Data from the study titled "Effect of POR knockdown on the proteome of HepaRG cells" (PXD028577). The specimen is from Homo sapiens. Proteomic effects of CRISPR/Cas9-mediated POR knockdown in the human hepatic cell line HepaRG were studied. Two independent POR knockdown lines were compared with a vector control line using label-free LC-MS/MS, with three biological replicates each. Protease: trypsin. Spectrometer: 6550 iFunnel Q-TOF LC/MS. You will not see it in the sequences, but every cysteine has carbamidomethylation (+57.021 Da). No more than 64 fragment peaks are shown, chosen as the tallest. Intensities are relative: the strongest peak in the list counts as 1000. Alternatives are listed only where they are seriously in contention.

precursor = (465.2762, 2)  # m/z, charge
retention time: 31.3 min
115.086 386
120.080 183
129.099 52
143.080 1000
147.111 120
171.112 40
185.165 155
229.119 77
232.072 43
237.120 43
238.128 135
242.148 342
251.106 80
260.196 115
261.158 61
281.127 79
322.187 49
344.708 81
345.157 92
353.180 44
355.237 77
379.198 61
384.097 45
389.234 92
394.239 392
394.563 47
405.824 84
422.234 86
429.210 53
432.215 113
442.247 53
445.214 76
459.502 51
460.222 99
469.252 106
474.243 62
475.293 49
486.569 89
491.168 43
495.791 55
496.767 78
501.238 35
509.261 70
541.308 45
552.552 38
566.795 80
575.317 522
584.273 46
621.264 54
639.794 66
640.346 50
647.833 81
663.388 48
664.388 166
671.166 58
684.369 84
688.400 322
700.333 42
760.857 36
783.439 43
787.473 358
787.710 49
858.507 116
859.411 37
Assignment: AAVLWELK (very strong, 99%)
Cleavages seen: 7 of 7 | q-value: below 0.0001 | Order not fixed by the main ion series: none
Identified fragments:
115.086 386 a2
120.080 183 unknown
129.099 52 unknown
143.080 1000 b2
147.111 120 y1
171.112 40 int. AV
185.165 155 unknown
229.119 77 unknown
232.072 43 unknown
237.120 43 unknown
238.128 135 unknown
242.148 342 b3
251.106 80 unknown
260.196 115 y2
261.158 61 unknown
281.127 79 unknown
322.187 49 unknown
344.708 81 y5++
345.157 92 unknown
353.180 44 unknown
355.237 77 b4
379.198 61 unknown
384.097 45 unknown
389.234 92 y3
394.239 392 y6++
394.563 47 unknown
405.824 84 unknown
422.234 86 unknown
429.210 53 int. LWE
432.215 113 unknown
442.247 53 unknown
445.214 76 unknown
459.502 51 unknown
460.222 99 unknown
469.252 106 unknown
474.243 62 unknown
475.293 49 unknown
486.569 89 unknown
491.168 43 unknown
495.791 55 unknown
496.767 78 unknown
501.238 35 unknown
509.261 70 unknown
541.308 45 b5
552.552 38 unknown
566.795 80 unknown
575.317 522 y4
584.273 46 unknown
621.264 54 unknown
639.794 66 unknown
640.346 50 unknown
647.833 81 unknown
663.388 48 unknown
664.388 166 unknown
671.166 58 unknown
684.369 84 unknown
688.400 322 y5
700.333 42 unknown
760.857 36 unknown
783.439 43 b7
787.473 358 y6
787.710 49 unknown
858.507 116 y7
859.411 37 unknown